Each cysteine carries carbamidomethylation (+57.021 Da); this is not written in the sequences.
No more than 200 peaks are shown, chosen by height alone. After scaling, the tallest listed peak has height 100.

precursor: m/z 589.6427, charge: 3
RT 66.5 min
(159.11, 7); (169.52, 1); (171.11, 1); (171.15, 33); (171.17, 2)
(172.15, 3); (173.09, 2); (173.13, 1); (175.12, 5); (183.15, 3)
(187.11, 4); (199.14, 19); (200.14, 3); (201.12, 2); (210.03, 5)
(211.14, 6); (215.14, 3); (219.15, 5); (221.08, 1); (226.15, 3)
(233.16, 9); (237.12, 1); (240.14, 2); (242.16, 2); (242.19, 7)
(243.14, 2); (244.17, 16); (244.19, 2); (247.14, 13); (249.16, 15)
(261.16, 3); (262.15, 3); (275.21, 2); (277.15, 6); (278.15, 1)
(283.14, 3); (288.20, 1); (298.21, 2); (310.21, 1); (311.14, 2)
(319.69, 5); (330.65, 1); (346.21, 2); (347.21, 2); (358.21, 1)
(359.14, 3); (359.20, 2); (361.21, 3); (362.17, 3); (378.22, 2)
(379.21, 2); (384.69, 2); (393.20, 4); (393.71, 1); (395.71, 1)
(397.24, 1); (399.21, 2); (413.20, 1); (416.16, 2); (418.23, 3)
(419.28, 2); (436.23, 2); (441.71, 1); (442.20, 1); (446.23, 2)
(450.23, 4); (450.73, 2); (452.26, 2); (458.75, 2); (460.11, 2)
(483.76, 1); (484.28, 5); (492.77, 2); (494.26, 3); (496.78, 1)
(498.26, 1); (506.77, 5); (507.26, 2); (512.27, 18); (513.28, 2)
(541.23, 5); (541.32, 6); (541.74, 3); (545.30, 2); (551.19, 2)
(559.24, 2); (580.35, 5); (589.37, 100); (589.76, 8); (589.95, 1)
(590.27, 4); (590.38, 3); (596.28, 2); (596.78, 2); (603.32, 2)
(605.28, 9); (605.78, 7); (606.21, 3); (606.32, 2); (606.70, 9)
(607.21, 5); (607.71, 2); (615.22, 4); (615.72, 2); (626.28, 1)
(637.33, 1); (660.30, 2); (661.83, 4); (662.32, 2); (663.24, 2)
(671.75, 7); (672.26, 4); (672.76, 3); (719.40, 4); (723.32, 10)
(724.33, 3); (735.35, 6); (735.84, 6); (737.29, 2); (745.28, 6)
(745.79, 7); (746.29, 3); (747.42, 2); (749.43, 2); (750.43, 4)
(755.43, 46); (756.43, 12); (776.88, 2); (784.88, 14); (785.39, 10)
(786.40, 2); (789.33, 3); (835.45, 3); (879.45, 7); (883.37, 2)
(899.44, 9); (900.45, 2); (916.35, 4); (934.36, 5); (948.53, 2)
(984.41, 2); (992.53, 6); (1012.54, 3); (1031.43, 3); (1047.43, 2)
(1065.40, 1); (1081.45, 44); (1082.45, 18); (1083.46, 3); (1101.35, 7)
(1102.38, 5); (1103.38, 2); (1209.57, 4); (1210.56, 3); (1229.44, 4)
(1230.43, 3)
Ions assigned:
175.12	y1 +R
626.28	y4 +YCQ
723.32	y5 +P
362.17	y5 2+
883.37	y6 +C
984.41	y7 +T
1081.45	y8 +P
541.23	y8 2+
1209.57	y9 +K
605.28	y9 2+
661.83	y10 2+ +I
735.35	y11 2+ +F
784.88	y12 2+ +V
199.14	b2 +VV
298.21	b3 +V
596.28	y9-H2O 2+
596.78	y9-NH3 2+
171.15	a2
346.21	internal VVF
359.14	internal PTC
172.15	a2 13C
541.74	y8 2+ 13C
605.78	y9 2+ 13C
724.33	y5 13C
735.84	y11 2+ 13C
1082.45	y8 13C
1083.46	y8 13C2
Leading candidate: VVVFIKPTCPYCQR (90%)
Molecular formula: C80H127N21O20S2
Calculated monoisotopic mass: 1765.9008 Da
Precursor mass error: +3.1 ppm
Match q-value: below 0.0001
Taxon: Cricetulus griseus
Measured neutral mass: 1765.906 Da

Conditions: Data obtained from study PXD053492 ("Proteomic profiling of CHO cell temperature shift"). Sample species: Cricetulus griseus. Recorded for this sample: strain: CHO-K1 (monoclonal antibody producing); material: cells; medium: SFM-II; treatment: 37 °C (no shift). Protease: trypsin. Data were collected with HCD fragmentation on Orbitrap Eclipse.